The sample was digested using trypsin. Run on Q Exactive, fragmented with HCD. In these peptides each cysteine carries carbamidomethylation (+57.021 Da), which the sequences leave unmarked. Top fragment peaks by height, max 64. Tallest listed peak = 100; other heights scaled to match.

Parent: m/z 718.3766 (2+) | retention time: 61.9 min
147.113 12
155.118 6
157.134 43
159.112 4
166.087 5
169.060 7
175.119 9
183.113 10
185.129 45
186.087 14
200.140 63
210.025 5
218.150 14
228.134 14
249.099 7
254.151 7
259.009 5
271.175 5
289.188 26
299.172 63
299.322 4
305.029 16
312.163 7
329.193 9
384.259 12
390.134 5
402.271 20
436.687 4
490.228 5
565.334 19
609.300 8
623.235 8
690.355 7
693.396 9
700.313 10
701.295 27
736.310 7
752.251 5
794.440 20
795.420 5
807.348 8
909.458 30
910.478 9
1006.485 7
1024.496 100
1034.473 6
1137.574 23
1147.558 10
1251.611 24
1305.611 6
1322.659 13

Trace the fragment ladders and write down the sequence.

The precursor has m/z 718.3766 and charge 2+, which gives a neutral mass of 1434.739 Da.

Take water plus a proton (19.018) as the start and read the y series from the C-terminus:
y1 147.113: +128.095 = K
y2 218.150: +71.037 = A
y3 289.188: +71.038 = A
y4 402.271: +113.083 = L/I
y5 565.334: +163.063 = Y
y6 693.396: +128.062 = Q
y7 794.440: +101.044 = T
y8 909.458: +115.018 = D
y9 1024.496: +115.038 = D
y10 1137.574: +113.078 = L/I
y11 1251.611: +114.037 = N
y12 1322.659: +71.048 = A
Remaining mass between the last y ion and MH+: 113.09 = L/I

b ions read from the N-terminal end; the starting point is a proton (1.007):
b2 185.129: +184.122 = a mass that would fit A + L/I
b3 299.172: +114.043 = N
b? 1034.473: +735.301 = unidentified residues
b? 1147.558: +113.085 = L/I
Between the last b ion and the whole peptide (MH+ - H2O): 270.18 = unidentified residues

IANIDDTQYLAAK is the matched peptide, and its calculated mass is 1434.735 Da. The steps do not tell L from I, so the letters chosen there are not shown by the ladders.

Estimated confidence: confident
Annotation: y1 = 147.11 | a2 = 157.13 | b2 = 185.13 | internal AN = 186.09 | y2-H2O = 200.14 | y2 = 218.15 | internal NI = 228.13 | a3 = 271.18 | y3 = 289.19 | b3 = 299.17 | y4-H2O = 384.26 | y4 = 402.27 | y5 = 565.33 | y6 = 693.40 | y7 = 794.44 | y8 = 909.46 | y9-H2O = 1006.49 | y9 = 1024.50 | b9 = 1034.47 | y10 = 1137.57 | b10 = 1147.56 | y11 = 1251.61 | y12 = 1322.66